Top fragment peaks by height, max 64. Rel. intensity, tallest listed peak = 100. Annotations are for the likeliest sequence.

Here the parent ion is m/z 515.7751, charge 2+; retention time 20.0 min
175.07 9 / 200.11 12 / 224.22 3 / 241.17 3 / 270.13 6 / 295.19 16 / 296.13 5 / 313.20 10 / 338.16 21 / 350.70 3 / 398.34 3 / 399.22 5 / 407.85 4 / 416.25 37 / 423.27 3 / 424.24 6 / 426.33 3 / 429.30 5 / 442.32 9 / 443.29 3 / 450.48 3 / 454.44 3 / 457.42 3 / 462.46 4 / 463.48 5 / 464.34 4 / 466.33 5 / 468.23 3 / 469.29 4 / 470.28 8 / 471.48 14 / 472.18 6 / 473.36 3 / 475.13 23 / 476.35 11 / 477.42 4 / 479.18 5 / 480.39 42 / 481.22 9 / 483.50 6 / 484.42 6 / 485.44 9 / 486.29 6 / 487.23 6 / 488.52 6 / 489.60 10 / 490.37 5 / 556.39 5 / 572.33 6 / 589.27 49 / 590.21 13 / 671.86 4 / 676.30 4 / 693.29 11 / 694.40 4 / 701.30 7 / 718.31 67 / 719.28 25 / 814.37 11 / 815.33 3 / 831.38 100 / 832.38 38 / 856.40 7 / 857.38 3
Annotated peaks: y1 175.07 | y2 338.16 | y3 475.13 | y4 589.27 | y5 718.31 | y6 831.38 | y6++ 416.25 | y7++ 480.39 | b2 200.11 | b3 313.20 | b4 442.32 | b5 556.39 | b6 693.29 | b7 856.40 | y4-NH3 572.33 | y5-NH3 701.30 | y6-NH3 814.37 | b3-H2O 295.19 | b4-H2O 424.24 | b6-NH3 676.30 | b4 13C 443.29 | y4 13C 590.21 | b6 13C 694.40 | y5 13C 719.28 | y6-NH3 13C 815.33 | y6 13C 832.38 | b7 13C 857.38
Top candidate: AKLENHYR
Certainty: almost certain, 99%
Could also be: none found
Modifications: none
Elemental formula: C45H71N15O13
Monoisotopic mass: 1029.5356 Da
Cleavages seen: 7 of 7
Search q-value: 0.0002
Source protein: pyruvate, phosphate dikinase (TCDM_00696, V5BBD4)
Position in protein: 338-345
Species: Trypanosoma cruzi
Stretches of unproven order: none

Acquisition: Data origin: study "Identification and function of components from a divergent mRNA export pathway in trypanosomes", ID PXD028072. Sample from Trypanosoma cruzi Dm28c. Conditions of this sample: strain: Dm28c; genotype: wild type. enzyme=trypsin. Instrument used: LTQ Orbitrap XL ETD. The fragment scans are low resolution (about ±0.5 m/z).